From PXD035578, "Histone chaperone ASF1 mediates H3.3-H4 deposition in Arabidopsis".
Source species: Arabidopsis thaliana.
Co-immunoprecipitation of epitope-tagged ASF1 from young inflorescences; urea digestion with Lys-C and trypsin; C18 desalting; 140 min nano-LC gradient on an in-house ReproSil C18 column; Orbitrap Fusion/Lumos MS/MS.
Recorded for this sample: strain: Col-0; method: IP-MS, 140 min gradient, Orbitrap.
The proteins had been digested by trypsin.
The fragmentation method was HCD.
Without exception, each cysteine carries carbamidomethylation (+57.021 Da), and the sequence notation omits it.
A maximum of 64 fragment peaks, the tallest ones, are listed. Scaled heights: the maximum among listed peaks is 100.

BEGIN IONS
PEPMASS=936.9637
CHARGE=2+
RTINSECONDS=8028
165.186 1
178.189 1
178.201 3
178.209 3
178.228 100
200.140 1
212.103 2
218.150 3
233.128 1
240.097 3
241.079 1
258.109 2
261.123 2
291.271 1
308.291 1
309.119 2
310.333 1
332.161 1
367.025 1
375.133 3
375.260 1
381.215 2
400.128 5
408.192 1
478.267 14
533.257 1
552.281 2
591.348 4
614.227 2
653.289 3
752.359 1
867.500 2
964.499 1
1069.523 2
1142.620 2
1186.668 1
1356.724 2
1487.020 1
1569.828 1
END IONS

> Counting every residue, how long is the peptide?
Length: 15 residues.

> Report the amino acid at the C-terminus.
The residue is lysine (K).

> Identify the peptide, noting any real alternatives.
EQCVDVFQYILPYAK (near certain, 99%)

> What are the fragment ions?
200.140 (y2-H2O), 218.150 (y2), 240.097 (b2-H2O), 241.079 (b2-NH3), 258.109 (b2), 332.161 (int(PYA)), 375.133 (int(CVD)), 381.215 (y3), 400.128 (b3-H2O), 478.267 (y4), 552.281 (int(FQYI)), 591.348 (y5), 614.227 (b5-H2O), 867.500 (y7), 1142.620 (y9), 1356.724 (y11)

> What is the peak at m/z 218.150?
The ion y2 accounts for m/z 218.150: the last 2 residues (AK), charge 1+.

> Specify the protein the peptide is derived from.
Calcineurin-binding protein 1 (CABIN1, F4JV59), residues 990 to 1004 (not unique: other genes encoding it, 3).